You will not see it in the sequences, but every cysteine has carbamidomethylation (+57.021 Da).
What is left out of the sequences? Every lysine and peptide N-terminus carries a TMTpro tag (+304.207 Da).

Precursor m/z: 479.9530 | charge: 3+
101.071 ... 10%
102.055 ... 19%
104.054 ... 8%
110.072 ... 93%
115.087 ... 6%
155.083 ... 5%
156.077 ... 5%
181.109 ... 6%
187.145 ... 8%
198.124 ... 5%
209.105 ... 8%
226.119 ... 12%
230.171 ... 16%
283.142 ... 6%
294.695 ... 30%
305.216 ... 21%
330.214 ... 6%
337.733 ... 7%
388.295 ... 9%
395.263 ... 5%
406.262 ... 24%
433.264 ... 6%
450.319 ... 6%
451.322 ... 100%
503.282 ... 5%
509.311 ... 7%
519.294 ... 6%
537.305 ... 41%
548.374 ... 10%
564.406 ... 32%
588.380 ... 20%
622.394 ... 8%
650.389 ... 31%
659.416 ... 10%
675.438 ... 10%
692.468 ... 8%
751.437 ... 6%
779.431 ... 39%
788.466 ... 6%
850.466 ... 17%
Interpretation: TMLEAHK 0.99
Modified residues: only the fixed ones
Bonds covered: 6 of 6
Residues whose order the peaks leave open: none
Fragment annotation: 102.055 is imm. E, 104.054 is imm. M, 110.072 is imm. H, 181.109 is AH-CO internal, 209.105 is AH internal, 294.695 is y2++, 305.216 is cleaved tag, 330.214 is y3++, 406.262 is b1, 451.322 is y1, 509.311 is a2, 519.294 is b2-H2O, 537.305 is b2, 588.380 is y2, 622.394 is a3, 650.389 is b3, 659.416 is y3, 751.437 is a4, 779.431 is b4, 788.466 is y4, 850.466 is b5

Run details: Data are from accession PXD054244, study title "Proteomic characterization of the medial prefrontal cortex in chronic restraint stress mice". Sample organism: Mus musculus. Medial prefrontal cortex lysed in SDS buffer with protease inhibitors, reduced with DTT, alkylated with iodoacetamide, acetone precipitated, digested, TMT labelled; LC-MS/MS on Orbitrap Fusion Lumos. Experimental condition: material: medial prefrontal cortex. Enzyme: trypsin. Acquisition was done on Orbitrap Fusion Lumos.